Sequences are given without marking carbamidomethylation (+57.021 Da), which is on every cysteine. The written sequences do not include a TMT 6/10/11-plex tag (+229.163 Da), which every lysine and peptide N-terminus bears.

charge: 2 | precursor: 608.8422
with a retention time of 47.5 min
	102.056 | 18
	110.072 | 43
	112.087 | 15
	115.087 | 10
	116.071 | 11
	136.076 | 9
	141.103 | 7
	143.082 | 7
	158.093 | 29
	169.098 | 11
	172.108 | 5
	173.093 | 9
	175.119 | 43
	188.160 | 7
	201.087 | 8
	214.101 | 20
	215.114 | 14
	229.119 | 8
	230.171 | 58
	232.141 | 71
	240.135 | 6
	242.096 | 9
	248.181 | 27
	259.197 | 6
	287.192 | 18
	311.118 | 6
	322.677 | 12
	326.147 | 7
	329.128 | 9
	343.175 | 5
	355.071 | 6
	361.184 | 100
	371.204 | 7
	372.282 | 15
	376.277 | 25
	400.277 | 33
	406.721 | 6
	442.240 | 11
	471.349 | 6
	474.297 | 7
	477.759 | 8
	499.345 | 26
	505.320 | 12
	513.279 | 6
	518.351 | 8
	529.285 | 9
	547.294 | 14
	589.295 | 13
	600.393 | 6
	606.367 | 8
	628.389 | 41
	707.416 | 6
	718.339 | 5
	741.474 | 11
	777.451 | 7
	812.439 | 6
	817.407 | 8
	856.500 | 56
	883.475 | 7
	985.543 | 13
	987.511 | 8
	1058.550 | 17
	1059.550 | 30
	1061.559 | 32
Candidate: GLVELDEGR (confidence 99%)
PTMs: only the fixed ones
Chemical formula: C49[13C]4H90N13[15N]O18
Mass error: +3.0 ppm
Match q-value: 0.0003
From protein: Arginine--tRNA ligase, cytoplasmic (RARS1, A0A669BY94)
Protein's organism: Oreochromis niloticus
Measured neutral mass: 1215.670 Da
Order not fixed by the main ion series: none
Explained peaks: 361.184: y3, 232.141: y2, 230.171: tag ion, 856.500: b6, 175.119: y1, 628.389: b4, 400.277: b2, 158.093: y1-NH3, 499.345: b3, 287.192: b1, 102.056: imm. E, 112.087: imm. R-NH3, 372.282: a2, 215.114: y2-NH3, 589.295: y5, 985.543: b7, 741.474: b5, 817.407: y7, 229.119: internal VE, 471.349: a3, 259.197: a1, 600.393: a4, 343.175: y3-H2O, 718.339: y6

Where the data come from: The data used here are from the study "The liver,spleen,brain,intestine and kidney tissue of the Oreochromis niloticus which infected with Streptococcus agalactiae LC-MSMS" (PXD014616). The sample was prepared from Oreochromis niloticus niloticus. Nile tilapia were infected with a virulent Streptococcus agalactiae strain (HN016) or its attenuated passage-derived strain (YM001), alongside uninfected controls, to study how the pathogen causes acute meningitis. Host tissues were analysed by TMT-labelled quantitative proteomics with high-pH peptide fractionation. Tissue lysis in urea/SDS, reduction, alkylation, trypsin digestion, TMT labelling, pooling, high-pH reversed-phase fractionation, then nanoLC C18 with Q Exactive MS/MS (m/z 350-1300). Conditions of this sample: fraction: 5. Proteins were subjected to digestion with trypsin. Measured on Q Exactive (HCD).